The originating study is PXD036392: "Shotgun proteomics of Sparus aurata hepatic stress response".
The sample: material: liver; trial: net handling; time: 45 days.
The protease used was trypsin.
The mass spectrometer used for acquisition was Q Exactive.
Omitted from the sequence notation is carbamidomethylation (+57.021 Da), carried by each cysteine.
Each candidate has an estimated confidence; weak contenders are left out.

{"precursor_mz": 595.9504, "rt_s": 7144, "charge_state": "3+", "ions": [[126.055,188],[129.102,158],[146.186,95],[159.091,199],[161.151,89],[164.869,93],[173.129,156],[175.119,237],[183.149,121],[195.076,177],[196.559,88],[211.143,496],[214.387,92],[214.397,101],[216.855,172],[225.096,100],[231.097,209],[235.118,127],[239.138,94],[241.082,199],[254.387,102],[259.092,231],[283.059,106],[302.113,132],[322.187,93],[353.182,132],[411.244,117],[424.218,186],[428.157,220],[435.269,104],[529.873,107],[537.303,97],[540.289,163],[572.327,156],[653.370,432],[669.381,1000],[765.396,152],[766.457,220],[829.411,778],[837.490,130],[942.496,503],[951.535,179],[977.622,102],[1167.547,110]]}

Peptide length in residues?
14 residues long.

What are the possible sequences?
EELGNDWLCPHLFR [confident]

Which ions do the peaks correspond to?
669.381 y5 | 829.411 y6 | 942.496 y7 | 175.119 y1 | 259.092 b2 | 231.097 a2 | 241.082 b2-H2O | 159.091 immonium W | 572.327 y4 | 302.113 DW internal | 235.118 PH internal | 435.269 y3 | 322.187 y2

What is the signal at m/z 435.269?
The peak at m/z 435.269 belongs to y3, i.e. the last 3 residues (LFR), charge 1+.

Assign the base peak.
For m/z 669.381, the assignment is y5: the last 5 residues (PHLFR), charge 1+.

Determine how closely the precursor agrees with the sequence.
Calc. m/z 595.9508, error -0.6 ppm.